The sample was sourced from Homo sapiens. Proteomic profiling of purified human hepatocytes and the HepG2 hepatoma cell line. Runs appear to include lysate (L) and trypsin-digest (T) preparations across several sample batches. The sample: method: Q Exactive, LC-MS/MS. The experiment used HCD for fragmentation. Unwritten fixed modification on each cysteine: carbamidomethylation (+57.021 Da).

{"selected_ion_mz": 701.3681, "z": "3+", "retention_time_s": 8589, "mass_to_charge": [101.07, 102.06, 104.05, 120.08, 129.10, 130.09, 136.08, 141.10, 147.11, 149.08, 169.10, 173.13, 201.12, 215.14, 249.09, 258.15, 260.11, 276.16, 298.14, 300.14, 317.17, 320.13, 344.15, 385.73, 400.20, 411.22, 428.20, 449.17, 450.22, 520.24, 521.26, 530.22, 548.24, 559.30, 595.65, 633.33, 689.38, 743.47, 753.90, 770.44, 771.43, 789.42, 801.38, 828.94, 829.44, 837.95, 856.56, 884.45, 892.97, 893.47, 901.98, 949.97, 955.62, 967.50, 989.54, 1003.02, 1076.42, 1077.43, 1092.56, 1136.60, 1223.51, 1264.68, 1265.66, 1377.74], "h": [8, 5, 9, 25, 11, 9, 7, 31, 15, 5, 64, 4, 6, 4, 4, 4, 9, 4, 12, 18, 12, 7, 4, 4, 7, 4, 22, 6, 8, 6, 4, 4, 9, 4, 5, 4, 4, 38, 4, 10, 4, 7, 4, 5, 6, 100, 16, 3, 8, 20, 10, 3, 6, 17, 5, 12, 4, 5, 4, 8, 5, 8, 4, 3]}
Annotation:
mz,ion
147.11,y1 +K
276.16,y2 +E
450.22,y4 +SS
521.26,y5 +A
989.54,y9
1136.60,y10 +F
1264.68,y11 +Q
689.38,y12^2+ +I
753.90,y13^2+ +E
789.42,y14^2+ +A
837.95,y15^2+ +P
901.98,y16^2+ +Q
967.50,y17^2+ +M
1003.02,y18^2+ +A
169.10,b2 +PA
300.14,b3 +M
428.20,b4 +Q
129.10,y1-H2O
130.09,y1-NH3
258.15,y2-H2O
828.94,y15-H2O^2+
829.44,y15-NH3^2+
892.97,y16-H2O^2+
893.47,y16-NH3^2+
141.10,a2
400.20,a4
260.11,MQ internal
298.14,PAE internal
411.22,PAEI internal
101.07,immonium Q
102.06,immonium E
104.05,immonium M
120.08,immonium F
Best hit: PAMQPAEIQFAQRLASSEK
Probability: 99%
PTMs: none; Monoisotopic mass: 2101.0626 Da; Share of listed intensity explained: 70%; Cleavages seen: 14 of 18; Species: Homo sapiens; Measured neutral mass: 2101.082 Da